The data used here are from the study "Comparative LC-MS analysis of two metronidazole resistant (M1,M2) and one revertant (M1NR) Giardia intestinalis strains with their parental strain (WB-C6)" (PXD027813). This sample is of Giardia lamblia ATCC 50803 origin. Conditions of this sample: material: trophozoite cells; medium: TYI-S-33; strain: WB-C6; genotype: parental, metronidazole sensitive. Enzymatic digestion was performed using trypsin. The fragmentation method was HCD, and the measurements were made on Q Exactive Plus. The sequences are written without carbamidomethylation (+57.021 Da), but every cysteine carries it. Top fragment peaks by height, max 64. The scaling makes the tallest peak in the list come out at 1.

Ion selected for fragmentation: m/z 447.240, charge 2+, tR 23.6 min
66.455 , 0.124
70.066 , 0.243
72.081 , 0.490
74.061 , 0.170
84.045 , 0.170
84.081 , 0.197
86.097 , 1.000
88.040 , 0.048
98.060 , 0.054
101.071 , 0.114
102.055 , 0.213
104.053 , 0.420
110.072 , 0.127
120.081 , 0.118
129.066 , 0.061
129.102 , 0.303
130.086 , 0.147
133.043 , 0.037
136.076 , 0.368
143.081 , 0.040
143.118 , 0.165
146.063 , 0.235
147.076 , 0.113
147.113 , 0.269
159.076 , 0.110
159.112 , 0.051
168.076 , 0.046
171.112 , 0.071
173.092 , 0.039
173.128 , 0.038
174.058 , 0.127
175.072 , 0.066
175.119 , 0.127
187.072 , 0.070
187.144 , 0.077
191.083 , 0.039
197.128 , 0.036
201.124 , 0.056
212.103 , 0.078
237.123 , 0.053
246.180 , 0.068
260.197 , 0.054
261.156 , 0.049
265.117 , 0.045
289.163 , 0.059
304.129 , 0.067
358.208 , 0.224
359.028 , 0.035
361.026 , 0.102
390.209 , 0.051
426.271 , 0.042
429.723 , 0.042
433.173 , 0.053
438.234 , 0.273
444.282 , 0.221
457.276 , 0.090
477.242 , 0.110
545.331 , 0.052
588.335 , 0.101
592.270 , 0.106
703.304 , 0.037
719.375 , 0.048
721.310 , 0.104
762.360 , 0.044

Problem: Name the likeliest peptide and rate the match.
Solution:
  QGYTPTVK	98%

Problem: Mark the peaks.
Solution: imm P at 70.066, imm V at 72.081, imm T at 74.061, imm Q-NH3 at 84.045, imm K-NH3 at 84.081, a1+ at 101.071, y1-H2O+ at 129.102, y1-NH3+ at 130.086, imm Y at 136.076, y1+ at 147.113, b2-H2O+ at 168.076, y2+ at 246.180, y4-H2O+ at 426.271, b4-NH3+ at 433.173, parent-H2O++ at 438.234, y4+ at 444.282, y5+ at 545.331

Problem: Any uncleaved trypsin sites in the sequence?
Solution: No.